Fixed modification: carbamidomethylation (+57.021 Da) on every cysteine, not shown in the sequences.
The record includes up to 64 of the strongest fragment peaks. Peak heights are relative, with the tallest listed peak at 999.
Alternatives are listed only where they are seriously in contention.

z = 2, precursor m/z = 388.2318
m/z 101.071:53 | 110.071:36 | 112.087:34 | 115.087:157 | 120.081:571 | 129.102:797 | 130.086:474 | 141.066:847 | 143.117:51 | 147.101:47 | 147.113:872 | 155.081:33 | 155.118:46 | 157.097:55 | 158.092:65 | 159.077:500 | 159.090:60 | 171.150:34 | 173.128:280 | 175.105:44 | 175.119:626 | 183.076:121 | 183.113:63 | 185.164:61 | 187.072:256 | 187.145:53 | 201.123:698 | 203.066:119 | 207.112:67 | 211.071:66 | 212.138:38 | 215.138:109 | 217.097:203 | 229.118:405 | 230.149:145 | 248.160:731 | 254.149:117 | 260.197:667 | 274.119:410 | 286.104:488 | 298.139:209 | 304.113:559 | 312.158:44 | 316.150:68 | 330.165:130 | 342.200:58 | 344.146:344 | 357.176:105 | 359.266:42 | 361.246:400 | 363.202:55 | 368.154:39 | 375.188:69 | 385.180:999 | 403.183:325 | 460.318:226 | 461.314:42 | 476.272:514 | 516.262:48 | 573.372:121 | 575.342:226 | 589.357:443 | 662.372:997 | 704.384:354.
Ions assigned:
- y1 +K, 147.113
- y2 +L, 260.197
- y3 +V, 359.266
- y4 +T, 460.318
- y5 +N[Deamidated], 575.342
- y6 +S, 662.372
- b2 +IS, 201.123
- b3 +N[Deamidated], 316.150
- b5 +TV, 516.262
- y1-H2O, 129.102
- y1-NH3, 130.086
- b2-H2O, 183.113
- b3-H2O, 298.139
- a2, 173.128
- int. SN[Deamidated]T-H2O, 286.104
- int. SN[Deamidated]T, 304.113
- int. SN[Deamidated]TV, 403.183
Sequence: ISN[Deamidated]TVLK
Probability: 0.95
Modified residues: deamidation on N3
Molecular formula: C34H62N8O12
Calculated monoisotopic mass: 774.4487 Da
Error: +0.4 ppm
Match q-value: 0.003

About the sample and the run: Enzymatic digestion was performed using trypsin. Peptides were fragmented with HCD and the spectra were recorded on Q Exactive HF.